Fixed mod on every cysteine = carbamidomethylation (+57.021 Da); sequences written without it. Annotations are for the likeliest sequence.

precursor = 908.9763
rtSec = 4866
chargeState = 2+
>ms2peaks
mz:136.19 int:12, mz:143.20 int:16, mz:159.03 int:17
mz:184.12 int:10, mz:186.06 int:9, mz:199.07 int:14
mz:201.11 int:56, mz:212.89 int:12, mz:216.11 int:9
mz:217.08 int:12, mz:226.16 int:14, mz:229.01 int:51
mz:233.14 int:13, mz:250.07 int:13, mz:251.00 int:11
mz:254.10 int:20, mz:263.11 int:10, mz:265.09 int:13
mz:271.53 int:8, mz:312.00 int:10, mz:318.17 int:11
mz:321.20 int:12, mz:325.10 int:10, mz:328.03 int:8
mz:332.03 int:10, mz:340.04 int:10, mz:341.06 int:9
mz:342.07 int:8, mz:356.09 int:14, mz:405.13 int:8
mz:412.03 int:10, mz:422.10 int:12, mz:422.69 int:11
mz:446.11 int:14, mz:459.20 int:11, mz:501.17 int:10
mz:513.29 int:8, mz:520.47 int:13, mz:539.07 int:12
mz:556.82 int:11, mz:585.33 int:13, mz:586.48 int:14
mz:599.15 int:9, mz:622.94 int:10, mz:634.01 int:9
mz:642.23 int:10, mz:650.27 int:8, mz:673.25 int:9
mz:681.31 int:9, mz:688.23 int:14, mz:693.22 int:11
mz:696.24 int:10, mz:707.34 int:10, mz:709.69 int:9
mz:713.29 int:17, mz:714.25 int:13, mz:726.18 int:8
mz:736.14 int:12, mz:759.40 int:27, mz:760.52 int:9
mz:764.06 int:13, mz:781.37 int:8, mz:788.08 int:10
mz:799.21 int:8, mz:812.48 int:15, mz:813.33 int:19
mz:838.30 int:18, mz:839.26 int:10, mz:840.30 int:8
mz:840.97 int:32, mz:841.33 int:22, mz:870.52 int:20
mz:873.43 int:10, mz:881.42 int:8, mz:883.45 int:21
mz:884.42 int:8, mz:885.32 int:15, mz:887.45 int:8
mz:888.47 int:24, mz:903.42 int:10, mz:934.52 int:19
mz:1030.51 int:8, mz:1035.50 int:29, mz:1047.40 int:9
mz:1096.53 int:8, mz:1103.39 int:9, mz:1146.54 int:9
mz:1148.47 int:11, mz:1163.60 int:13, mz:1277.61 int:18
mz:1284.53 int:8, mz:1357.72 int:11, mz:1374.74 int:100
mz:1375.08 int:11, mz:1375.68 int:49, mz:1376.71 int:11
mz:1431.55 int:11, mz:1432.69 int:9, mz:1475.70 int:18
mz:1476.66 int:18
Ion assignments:
446.11,y4
759.40,y7
888.47,y8
1035.50,y9
1163.60,y10
1277.61,y11
1374.74,y12
1475.70,y13
229.01,b2
1146.54,y10-NH3
201.11,a2
688.23,y6 or y12^2
760.52,y7 isotope
1476.66,y13 isotope
Best hit: DIITPNQFEAELLTGR
Confidence in the match: near certain, 99%
Mods: none | Molecular formula: C80H129N21O27 | Calculated mass: 1815.9367 Da | Error: +0.8 ppm | Intensity explained: 28% | Cleavages seen: 9 of 15 | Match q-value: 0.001 | Precursor neutral mass: 1815.938 Da | Specificity: one end was not made by the enzyme

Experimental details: The peptides come from proteins digested with trypsin. The data were collected using HCD fragmentation. Expect fragment mass errors of up to 0.5 m/z.